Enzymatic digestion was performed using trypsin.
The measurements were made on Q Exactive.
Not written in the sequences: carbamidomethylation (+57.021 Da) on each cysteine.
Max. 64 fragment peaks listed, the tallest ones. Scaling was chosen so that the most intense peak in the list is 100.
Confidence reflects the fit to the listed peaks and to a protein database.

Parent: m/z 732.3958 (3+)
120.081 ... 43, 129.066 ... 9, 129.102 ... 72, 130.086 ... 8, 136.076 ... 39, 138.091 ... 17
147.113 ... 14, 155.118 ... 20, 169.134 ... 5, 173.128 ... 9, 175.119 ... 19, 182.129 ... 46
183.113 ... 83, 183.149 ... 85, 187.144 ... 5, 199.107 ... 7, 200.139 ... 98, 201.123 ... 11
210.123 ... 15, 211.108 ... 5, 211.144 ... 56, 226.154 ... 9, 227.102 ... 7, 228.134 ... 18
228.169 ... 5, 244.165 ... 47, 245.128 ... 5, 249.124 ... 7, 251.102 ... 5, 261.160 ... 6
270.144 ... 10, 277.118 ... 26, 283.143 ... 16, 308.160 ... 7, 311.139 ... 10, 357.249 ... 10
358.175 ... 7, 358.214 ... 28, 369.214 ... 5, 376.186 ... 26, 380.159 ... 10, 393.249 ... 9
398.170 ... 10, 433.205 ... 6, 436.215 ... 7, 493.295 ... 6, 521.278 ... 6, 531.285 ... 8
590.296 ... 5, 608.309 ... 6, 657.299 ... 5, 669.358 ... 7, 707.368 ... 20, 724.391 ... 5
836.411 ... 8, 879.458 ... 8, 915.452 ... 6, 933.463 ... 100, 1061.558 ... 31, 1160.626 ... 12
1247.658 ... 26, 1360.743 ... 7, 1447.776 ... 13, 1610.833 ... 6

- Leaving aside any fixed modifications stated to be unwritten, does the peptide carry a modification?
  Modifications to report: none.

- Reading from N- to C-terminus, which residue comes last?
  Arginine, written R.

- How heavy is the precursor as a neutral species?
  Multiplying (m/z − 1.00728) by 3 gives a neutral mass of 2194.166 Da.

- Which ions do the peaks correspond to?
  175.119 y1; 436.215 y4; 707.368 y7; 836.411 y8; 933.463 y9; 1061.558 y10; 531.285 y10++; 1160.626 y11; 1247.658 y12; 1360.743 y13; 1447.776 y14; 724.391 y14++; 1610.833 y15; 879.458 y16++; 228.134 b2; 915.452 y9-H2O; 210.123 b2-H2O; 211.108 b2-NH3; 308.160 b3-NH3; 200.139 a2; 173.128 internal SL-CO; 183.113 internal SL-H2O; 183.149 internal PI-CO; 199.107 internal PE-CO; 201.123 internal SL; 211.144 internal PI; 226.154 internal KP; 227.102 internal PE; 228.169 internal VK; 251.102 internal YS; 261.160 internal IF; 283.143 internal FY-CO; 311.139 internal FY; 358.214 internal PIF; 380.159 internal FYS-H2O; 398.170 internal FYS; 521.278 internal PIFY; 608.309 internal PIFYS; 120.081 imm F; 136.076 imm Y

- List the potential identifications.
  QVPIFYSLSVKPESALSSSR [secure]

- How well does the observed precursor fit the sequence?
  Referenced to the computed m/z of 732.3951, the error is +1.0 ppm.

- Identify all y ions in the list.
  y1, y4, y7, y8, y9, y10, y11, y12, y13, y14, y15 and y16.